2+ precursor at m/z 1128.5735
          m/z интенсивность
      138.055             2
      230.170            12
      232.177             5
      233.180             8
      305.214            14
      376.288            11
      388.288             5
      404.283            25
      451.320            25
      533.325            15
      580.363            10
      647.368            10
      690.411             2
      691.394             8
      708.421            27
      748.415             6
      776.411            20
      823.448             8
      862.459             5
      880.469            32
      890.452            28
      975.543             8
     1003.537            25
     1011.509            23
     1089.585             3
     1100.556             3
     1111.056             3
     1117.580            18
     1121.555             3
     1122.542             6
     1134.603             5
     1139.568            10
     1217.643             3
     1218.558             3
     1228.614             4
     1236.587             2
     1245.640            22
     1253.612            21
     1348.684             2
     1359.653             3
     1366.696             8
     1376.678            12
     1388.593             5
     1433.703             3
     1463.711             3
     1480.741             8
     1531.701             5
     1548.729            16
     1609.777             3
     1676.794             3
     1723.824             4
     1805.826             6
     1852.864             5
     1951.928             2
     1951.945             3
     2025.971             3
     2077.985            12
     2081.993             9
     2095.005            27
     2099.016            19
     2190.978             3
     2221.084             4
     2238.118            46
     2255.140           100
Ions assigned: [(880.469, "y5"), (890.452, "b5"), (708.421, "y3"), (404.283, "b1"), (451.320, "y1"), (1003.537, "b6"), (1011.509, "y6"), (1245.640, "b8"), (1253.612, "y8"), (776.411, "b4"), (1117.580, "b7"), (1548.729, "b11"), (533.325, "b2"), (305.214, "whole tag"), (1376.678, "b9"), (376.288, "a1"), (580.363, "y2"), (647.368, "b3"), (1139.568, "y7"), (1366.696, "y9"), (1480.741, "y10"), (823.448, "y4"), (975.543, "a6"), (691.394, "y3-NH3"), (748.415, "a4"), (1805.826, "b13"), (1122.542, "y7-NH3"), (1531.701, "b11-NH3"), (862.459, "y5-H2O"), (1852.864, "y13"), (1228.614, "b8-NH3"), (1723.824, "y12"), (1217.643, "a8"), (1359.653, "b9-NH3"), (1121.555, "y7-H2O"), (1676.794, "b12"), (1609.777, "y11"), (1433.703, "b10"), (1100.556, "b7-NH3"), (1089.585, "a7"), (1463.711, "y10-NH3"), (1236.587, "y8-NH3"), (690.411, "y3-H2O"), (1348.684, "y9-H2O")]
Putative peptide: [+304.2071]-VENENLNQMGDQEK[+304.2071]
Chance of being right: 0.99
Modified residues: a TMTpro tag on the N-terminus and a TMTpro tag on K14; Error: -1.1 ppm; Matched intensity: 63%; Bonds covered: 13 of 13; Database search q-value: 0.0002; Protein match: Metabotropic glycine receptor (Gpr158, D4A6L0); Position in protein: 1125-1138

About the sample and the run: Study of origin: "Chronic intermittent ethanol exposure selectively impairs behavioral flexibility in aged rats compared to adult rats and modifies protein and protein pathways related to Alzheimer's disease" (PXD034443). The sample was sourced from Rattus norvegicus. The proteins were cleaved with trypsin. Mass spectrometer: Q Exactive HF.